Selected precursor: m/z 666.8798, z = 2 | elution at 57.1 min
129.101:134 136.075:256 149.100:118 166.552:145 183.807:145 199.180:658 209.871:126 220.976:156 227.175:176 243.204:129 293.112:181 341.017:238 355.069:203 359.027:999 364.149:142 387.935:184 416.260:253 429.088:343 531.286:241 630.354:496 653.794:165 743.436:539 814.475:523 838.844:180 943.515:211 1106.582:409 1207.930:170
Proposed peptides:
1. LIYEAIVDLGAR | 99%
Modifications: none | Chemical formula: C61H101N15O18 | Monoisotopic mass: 1331.7449 Da | Error: +0.1 ppm | Matched intensity: 54% | Backbone bonds with an ion: 7 of 11 | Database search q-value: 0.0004 | Precursor neutral mass: 1331.745 Da
Fragment ions:
129.101 134 n/a
136.075 256 imm Y
149.100 118 n/a
166.552 145 n/a
183.807 145 n/a
199.180 658 a2
209.871 126 n/a
220.976 156 n/a
227.175 176 b2
243.204 129 n/a
293.112 181 int(YE)
341.017 238 n/a
355.069 203 n/a
359.027 999 n/a
364.149 142 int(YEA)
387.935 184 n/a
416.260 253 y4
429.088 343 n/a
531.286 241 y5
630.354 496 y6
653.794 165 n/a
743.436 539 y7
814.475 523 y8
838.844 180 n/a
943.515 211 y9
1106.582 409 y10
1207.930 170 n/a

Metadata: organism=Mycolicibacterium smegmatis. Experimental condition: material: cells; genotype: CarD-FLAG; treatment: anhydrotetracycline induction; dose: 1 ng/mL anhydrotetracycline; time: stationary phase (24 h); medium: Middlebrook 7H9 with 0.2% glycerol and 0.05% Tween 80; extract: anti-FLAG immunoprecipitation eluate. The protein sample was treated with trypsin for digestion. Recorded with HCD fragmentation (instrument: Orbitrap Fusion Lumos).